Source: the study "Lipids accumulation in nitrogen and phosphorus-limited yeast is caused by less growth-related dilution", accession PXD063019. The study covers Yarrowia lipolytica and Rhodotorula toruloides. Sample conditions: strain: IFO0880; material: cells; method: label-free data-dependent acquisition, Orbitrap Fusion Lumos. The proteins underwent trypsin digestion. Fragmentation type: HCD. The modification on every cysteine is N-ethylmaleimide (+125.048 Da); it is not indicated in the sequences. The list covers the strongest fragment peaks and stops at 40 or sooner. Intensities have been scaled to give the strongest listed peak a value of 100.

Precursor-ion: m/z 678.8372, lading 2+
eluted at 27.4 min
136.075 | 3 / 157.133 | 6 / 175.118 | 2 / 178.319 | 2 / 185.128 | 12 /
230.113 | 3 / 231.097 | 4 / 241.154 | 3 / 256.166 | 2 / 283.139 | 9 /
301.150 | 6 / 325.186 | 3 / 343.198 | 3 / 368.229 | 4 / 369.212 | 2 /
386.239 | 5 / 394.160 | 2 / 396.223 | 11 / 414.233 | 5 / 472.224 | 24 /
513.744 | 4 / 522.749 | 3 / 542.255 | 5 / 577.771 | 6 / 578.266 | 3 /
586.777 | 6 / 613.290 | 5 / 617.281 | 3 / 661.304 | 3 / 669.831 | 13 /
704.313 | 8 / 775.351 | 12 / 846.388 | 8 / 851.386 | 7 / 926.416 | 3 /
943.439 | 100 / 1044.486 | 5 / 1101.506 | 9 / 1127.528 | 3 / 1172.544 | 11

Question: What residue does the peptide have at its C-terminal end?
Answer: That is arginine (R).

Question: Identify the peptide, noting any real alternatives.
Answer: IAAGTPAASSSHMR
Confidence in the match: 99%

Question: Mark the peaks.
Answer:
  943.439 y9
  472.224 y9²⁺
  669.831 prec-H2O²⁺
  185.128 b2
  775.351 y7
  396.223 b5-H2O
  1172.544 y12
  1101.506 y11
  846.388 y8
  704.313 y6
  301.150 int. AAGT
  586.777 y12²⁺
  157.133 a2
  577.771 y12-H2O²⁺
  542.255 y11-H2O²⁺
  613.290 y13-H2O²⁺
  1044.486 y10
  414.233 b5
  386.239 a5
  513.744 y10-H2O²⁺
  230.113 int. AGT
  926.416 y9-NH3
  578.266 y12-NH3²⁺
  617.281 y5
  522.749 y10²⁺
  256.166 b3
  175.118 y1

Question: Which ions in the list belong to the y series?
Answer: y1, y5, y6, y7, y8, y9, y10, y11 and y12.

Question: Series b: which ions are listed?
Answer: b2, b3 and b5.

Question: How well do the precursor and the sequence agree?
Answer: The calculated m/z is 678.8381, so the error is -1.3 ppm.